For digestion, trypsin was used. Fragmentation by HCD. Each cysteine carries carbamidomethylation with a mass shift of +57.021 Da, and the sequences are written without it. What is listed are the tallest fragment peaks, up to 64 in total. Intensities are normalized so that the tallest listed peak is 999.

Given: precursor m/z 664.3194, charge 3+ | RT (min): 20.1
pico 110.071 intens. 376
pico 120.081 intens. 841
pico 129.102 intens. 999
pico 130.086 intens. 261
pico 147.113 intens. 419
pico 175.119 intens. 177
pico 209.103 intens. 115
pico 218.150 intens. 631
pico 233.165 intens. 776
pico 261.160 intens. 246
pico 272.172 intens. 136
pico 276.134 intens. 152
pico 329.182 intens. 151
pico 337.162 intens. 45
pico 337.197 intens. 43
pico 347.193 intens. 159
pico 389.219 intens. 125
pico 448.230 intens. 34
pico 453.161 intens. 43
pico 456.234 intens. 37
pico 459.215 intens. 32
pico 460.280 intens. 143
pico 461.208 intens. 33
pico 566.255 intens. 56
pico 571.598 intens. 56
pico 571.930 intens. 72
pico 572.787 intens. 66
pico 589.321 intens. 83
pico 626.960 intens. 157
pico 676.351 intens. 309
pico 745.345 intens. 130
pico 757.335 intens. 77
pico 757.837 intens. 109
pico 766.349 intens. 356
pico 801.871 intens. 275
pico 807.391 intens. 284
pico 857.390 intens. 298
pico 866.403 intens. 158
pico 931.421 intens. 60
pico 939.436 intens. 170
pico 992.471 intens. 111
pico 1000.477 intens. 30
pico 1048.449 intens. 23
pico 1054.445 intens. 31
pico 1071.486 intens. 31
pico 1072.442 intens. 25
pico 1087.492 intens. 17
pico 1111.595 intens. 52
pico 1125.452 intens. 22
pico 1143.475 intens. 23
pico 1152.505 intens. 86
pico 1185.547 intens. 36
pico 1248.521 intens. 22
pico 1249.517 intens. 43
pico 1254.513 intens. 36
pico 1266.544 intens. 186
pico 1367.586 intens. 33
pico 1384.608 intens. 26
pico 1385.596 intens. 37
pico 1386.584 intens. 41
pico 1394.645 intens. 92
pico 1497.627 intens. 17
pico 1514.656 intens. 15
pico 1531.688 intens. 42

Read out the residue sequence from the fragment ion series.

Neutral mass 1989.936 Da (precursor m/z 664.3194, 3+).

y series, C-terminal residue first, counted from water plus a proton (19.018):
y1 147.113: +128.095 = K
y2 218.150: +71.037 = A
y3 347.193: +129.043 = E
y4 460.280: +113.087 = L/I
y5 589.321: +129.041 = E
y6 676.351: +87.030 = S
y7 807.391: +131.040 = M
y9 992.471: +185.080 = a gap that may be A + N, or G + Q (this step gives no order)
y10 1152.505: +160.034 = C(+57.02)
y11 1266.544: +114.039 = N
y12 1394.645: +128.101 = K
Between the last y ion and the whole peptide (MH+): 596.30 = a gap, left open

From the N-terminus, the b series, with one proton (1.007) as its origin:
b2 261.160: +260.153 = a gap that may be F + L/I (this step gives no order)
b3 389.219: +128.059 = Q
b 1531.688: +1142.469 = a gap, left open

Joining the ladders at b 389.219 and y 1394.645: 208.09 = a gap that may be A + H (this step gives no order)

These singly charged ions give only part of the sequence: (260.153 Da)Q(208.09 Da)KNC(185.080 Da)MSELEAK. Read L as L or I.

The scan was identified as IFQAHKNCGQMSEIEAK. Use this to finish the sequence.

IF accounts for the 260.153 gap (calc. 260.152).
AH accounts for the 208.09 gap (calc. 208.096).
GQ accounts for the 185.080 gap (calc. 185.080).
The peptide's calculated mass is 1989.940 Da.

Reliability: near certain, 99%
Peak labels: 110.071 (imm H); 120.081 (imm F); 129.102 (y1-H2O+); 130.086 (y1-NH3+); 147.113 (y1+); 209.103 (int(AH)); 218.150 (y2+); 233.165 (a2+); 261.160 (b2+); 276.134 (int(FQ)); 329.182 (y3-H2O+); 337.162 (int(QAH)); 337.197 (int(AHK)); 347.193 (y3+); 389.219 (b3+); 460.280 (y4+); 461.208 (int(MSEI)); 589.321 (y5+); 676.351 (y6+); 757.335 (b13-H2O++); 757.837 (b13-H2O++ 13C); 766.349 (b13++); 801.871 (y14++); 807.391 (y7+); 857.390 (y15-NH3++); 939.436 (y16++); 992.471 (y9+); 1152.505 (y10+); 1249.517 (y11-NH3+); 1266.544 (y11+); 1394.645 (y12+); 1514.656 (b13-NH3+); 1531.688 (b13+)